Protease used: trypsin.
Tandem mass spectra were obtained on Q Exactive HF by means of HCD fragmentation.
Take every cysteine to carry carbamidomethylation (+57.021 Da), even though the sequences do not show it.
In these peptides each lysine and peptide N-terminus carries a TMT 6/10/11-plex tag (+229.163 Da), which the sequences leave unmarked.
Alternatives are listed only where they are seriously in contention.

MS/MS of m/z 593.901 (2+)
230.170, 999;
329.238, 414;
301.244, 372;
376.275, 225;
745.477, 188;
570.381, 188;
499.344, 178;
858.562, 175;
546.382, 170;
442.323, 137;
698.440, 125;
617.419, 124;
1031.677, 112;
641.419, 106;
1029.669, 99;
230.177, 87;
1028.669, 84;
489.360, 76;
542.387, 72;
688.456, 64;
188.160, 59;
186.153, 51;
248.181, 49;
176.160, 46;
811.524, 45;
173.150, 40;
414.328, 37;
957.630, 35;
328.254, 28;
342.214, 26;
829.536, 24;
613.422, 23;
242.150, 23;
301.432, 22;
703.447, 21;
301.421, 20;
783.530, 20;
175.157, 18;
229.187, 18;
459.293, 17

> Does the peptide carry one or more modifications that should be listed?
Nope.

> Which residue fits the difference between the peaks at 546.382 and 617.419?
Here the gap is 71.037, a match for alanine (A) with its residue mass of 71.037.

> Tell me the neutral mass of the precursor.
1185.787 Da = 2 × (m/z − 1.00728).

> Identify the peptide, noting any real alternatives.
VLGAAGLK
How sure: 99%
Other candidates: -

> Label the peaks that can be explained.
230.170 → cleaved tag
329.238 → b1
301.244 → a1
376.275 → y1
745.477 → y6
570.381 → b4
499.344 → b3
858.562 → y7
546.382 → y3
442.323 → b2
698.440 → b6
617.419 → y4
641.419 → b5
489.360 → y2
542.387 → a4
688.456 → y5
811.524 → b7
414.328 → a2
613.422 → a5
242.150 → int LGA
783.530 → a7